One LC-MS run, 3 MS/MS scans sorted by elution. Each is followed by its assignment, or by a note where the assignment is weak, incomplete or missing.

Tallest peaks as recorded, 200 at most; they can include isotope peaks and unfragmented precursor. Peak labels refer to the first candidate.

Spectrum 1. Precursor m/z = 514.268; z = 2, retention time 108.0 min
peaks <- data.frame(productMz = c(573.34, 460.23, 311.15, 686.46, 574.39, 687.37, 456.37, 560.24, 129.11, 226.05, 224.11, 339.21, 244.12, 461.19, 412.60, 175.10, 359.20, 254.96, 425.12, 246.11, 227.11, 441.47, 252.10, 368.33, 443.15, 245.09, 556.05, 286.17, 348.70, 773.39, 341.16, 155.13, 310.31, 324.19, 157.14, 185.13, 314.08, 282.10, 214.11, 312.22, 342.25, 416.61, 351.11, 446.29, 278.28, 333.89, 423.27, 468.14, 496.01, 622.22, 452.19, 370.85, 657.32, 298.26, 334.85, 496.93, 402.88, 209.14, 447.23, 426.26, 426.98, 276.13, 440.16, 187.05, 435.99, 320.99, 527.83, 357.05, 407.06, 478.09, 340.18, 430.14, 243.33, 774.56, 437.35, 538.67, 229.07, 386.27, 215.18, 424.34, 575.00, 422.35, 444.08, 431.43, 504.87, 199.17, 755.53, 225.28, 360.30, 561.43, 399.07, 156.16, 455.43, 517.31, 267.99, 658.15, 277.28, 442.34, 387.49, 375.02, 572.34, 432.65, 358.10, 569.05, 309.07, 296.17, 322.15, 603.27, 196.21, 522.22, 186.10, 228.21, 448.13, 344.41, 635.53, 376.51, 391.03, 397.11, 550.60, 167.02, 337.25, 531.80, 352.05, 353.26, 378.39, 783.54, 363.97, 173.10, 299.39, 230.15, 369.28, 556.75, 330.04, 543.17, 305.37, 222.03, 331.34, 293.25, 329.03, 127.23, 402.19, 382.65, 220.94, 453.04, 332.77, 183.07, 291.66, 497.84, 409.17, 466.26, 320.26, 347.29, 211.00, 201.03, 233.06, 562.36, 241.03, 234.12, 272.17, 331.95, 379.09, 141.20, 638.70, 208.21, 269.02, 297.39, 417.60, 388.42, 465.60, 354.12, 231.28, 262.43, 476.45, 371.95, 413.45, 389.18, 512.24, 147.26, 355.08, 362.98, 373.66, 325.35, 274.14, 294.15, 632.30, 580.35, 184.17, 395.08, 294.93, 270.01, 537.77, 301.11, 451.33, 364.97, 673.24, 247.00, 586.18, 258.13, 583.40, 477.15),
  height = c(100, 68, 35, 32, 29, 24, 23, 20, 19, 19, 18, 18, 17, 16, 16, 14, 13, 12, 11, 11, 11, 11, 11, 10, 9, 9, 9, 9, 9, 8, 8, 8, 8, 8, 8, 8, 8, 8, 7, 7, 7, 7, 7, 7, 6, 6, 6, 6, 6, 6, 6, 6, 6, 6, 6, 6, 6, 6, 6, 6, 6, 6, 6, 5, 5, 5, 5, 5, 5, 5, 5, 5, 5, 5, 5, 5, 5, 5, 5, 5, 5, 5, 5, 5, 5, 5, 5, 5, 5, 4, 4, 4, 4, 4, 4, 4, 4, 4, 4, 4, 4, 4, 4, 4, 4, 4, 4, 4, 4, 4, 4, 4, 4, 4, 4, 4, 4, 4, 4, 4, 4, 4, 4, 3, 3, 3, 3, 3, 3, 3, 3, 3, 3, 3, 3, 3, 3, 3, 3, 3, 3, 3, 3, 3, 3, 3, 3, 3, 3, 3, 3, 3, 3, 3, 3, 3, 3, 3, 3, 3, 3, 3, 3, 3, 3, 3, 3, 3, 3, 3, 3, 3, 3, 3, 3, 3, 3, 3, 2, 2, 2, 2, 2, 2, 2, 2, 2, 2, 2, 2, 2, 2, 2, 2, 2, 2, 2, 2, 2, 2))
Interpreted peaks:
- y1 +R, 175.10
- y2 +A, 246.11
- y3 +L, 359.20
- y4 +T, 460.23
- y5 +L, 573.34
- y6 +I, 686.46
- y7 +S, 773.39
- b2 +SS[Phospho], 254.96
- y3-H2O, 341.16
- b3-H3PO4, 244.12
- y4 M+1, 461.19
- y5 M+1, 574.39
- y7 M+1, 774.56
Proposed sequence: SS[Phospho]SILTLAR [low, 55%]; or S[Phospho]SSILTLAR [low, 40%]
Same sequence; the site is what is uncertain.
From protein: Conserved oligomeric Golgi complex subunit 3 (COG3, P40094)

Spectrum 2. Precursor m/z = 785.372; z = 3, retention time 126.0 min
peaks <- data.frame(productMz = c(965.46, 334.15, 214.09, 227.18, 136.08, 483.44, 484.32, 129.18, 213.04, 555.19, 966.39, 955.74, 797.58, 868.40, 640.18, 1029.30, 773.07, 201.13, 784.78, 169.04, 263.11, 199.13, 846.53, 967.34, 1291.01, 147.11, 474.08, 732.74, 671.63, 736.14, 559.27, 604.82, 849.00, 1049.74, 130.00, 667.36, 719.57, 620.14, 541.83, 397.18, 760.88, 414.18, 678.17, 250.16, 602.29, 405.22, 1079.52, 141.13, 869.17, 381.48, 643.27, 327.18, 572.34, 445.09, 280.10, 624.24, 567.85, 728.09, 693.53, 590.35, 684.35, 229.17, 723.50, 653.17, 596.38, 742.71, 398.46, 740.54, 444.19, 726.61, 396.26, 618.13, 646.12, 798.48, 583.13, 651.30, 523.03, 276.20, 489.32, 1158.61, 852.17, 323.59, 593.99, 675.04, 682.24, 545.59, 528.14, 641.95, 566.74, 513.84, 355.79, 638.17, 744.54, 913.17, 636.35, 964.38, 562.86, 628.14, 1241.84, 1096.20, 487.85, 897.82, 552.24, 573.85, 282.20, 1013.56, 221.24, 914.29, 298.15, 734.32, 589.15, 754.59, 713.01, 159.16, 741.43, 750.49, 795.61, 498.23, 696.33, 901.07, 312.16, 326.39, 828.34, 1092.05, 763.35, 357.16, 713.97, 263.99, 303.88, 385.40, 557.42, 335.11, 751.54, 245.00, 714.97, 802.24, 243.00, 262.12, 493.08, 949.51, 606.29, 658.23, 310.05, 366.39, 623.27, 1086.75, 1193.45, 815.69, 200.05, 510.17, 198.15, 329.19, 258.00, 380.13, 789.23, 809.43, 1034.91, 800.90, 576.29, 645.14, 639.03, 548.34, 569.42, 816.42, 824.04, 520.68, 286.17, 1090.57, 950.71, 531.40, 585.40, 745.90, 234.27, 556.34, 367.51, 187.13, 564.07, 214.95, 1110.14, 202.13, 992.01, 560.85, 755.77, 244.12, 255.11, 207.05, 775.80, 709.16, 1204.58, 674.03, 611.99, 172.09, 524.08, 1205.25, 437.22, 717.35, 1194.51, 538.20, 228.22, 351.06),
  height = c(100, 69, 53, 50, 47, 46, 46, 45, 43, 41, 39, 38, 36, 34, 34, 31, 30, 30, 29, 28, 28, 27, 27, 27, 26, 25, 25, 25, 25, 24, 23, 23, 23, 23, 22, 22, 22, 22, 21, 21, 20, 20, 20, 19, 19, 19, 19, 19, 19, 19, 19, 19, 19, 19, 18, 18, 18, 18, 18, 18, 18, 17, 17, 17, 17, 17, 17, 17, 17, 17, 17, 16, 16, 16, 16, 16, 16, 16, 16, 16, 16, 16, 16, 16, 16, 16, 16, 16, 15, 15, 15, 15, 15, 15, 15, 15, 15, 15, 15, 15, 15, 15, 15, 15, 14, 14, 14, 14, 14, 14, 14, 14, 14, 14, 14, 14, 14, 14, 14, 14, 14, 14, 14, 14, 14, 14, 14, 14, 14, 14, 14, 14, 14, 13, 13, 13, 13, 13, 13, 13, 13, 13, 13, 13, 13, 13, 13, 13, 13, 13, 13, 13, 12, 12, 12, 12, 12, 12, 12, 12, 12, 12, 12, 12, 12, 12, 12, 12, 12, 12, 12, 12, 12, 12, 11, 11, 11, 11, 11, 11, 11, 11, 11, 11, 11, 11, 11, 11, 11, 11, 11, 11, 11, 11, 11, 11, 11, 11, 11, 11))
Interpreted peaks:
- y1 +K, 147.11
- y3 +YS, 397.18
- y5 +AS, 555.19
- y6 +E, 684.35
- y7 +L, 797.58
- y8 +A, 868.40
- y9 +P, 965.46
- y9²⁺, 483.44
- b2 +VN, 214.09
- b3 +L, 327.18
- b4 +S, 414.18
- y1-H2O, 129.18
- b6-NH3, 640.18
- imm Y, 136.08
- y5 M+1, 556.34
- y7 M+1, 798.48
- y9 M+1, 966.39
Proposed sequence: VNLSENT[Phospho]PEPDLPALEASYSK [fairly high, 90%]; or VNLS[Phospho]ENTPEPDLPALEASYSK [very low, 10%]
Same sequence; the site is what is uncertain.
Calculated mass: 2353.0727 Da
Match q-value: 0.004
From protein: Structural maintenance of chromosomes protein 4 (SMC4, Q12267)
Residues the ladder does not order: V1-N2, E5-L12, A17-S18, Y19-S20

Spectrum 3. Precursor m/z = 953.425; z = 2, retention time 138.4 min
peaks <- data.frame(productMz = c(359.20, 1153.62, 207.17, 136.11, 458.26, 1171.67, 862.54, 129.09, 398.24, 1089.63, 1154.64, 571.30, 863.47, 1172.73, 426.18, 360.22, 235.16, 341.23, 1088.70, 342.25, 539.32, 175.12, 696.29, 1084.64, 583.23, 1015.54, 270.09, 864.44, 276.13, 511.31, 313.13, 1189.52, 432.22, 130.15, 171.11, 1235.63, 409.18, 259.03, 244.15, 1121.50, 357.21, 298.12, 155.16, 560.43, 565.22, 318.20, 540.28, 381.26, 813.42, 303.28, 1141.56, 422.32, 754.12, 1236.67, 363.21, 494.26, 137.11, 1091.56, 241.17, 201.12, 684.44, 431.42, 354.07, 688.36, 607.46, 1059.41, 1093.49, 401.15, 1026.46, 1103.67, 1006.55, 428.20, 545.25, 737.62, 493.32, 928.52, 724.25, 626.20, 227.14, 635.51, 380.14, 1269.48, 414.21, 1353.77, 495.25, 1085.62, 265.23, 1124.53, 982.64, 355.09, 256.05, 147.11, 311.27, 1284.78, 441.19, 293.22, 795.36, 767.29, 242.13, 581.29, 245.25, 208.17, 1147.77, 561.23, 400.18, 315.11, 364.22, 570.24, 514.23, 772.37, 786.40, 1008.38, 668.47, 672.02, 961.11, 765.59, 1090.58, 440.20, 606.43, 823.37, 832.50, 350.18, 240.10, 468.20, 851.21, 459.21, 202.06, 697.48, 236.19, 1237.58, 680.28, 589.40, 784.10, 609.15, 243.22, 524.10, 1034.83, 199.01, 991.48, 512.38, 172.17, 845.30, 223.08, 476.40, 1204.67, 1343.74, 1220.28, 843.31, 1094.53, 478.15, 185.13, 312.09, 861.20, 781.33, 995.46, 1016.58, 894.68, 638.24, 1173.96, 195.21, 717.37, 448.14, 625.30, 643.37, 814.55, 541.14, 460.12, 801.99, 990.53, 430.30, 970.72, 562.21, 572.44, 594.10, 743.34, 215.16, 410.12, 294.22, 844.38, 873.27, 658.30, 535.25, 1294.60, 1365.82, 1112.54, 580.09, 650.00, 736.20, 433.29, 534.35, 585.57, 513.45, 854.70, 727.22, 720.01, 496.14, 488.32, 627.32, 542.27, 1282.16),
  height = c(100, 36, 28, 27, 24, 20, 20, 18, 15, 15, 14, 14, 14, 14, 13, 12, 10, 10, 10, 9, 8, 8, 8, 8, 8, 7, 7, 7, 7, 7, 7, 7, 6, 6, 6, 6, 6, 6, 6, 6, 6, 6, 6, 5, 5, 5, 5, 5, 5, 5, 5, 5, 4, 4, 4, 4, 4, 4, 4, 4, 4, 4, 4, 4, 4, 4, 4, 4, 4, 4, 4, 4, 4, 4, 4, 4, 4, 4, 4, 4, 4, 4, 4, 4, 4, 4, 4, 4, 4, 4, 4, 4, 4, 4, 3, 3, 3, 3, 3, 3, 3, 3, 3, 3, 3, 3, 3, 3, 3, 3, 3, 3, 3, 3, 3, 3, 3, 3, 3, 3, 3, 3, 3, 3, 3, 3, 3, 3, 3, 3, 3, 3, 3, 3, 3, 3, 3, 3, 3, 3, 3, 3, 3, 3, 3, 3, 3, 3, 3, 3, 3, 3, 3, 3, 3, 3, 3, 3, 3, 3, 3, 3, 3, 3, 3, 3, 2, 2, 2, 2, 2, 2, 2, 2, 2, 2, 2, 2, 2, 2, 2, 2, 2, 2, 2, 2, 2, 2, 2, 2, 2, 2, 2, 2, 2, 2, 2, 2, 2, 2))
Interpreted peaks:
- y1 +R, 175.12
- y3 +PS, 359.20
- y4 +V, 458.26
- y5 +L, 571.30
- y6 +I, 684.44
- y7 +E, 813.42
- y8 +D, 928.52
- y9 +S, 1015.54
- b2 +IG, 171.11
- b4 +AD, 357.21
- b5 +S[Phospho], 524.10
- b7 +IS, 724.25
- y3-H2O, 341.23
- y10-H3PO4, 1084.64
- y11-H3PO4, 1171.67
- b5-H3PO4, 426.18
- b6-H3PO4, 539.32
- b10-H3PO4, 995.46
- b11-H3PO4, 1124.53
- y3 M+1, 360.22
- y4 M+1, 459.21
- y5 M+1, 572.44
- y7 M+1, 814.55
- y9 M+1, 1016.58
- y10-H3PO4 M+1, 1085.62
- y11-H3PO4 M+1, 1172.73
Proposed sequence: IGADS[Phospho]ISS[Phospho]SDEILVPSR [fairly high, 85%]; or IGADS[Phospho]IS[Phospho]SSDEILVPSR [very low, 5%]; or IGADS[Phospho]ISSS[Phospho]DEILVPSR [very low, 5%]
Same sequence; the site is what is uncertain.
Calculated mass: 1904.8170 Da
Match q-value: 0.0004
From protein: High affinity cysteine transporter (YCT1, Q12235)
Residues the ladder does not order: I1-G2, A3-D4, I6-S7, P15-S16

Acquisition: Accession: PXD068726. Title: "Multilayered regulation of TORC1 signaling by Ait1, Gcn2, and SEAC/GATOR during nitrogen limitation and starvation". organism=Saccharomyces cerevisiae. enzyme=trypsin. The mass spectrometer was Orbitrap Fusion Lumos. Low-resolution MS/MS; allow 0.5 m/z on fragment masses.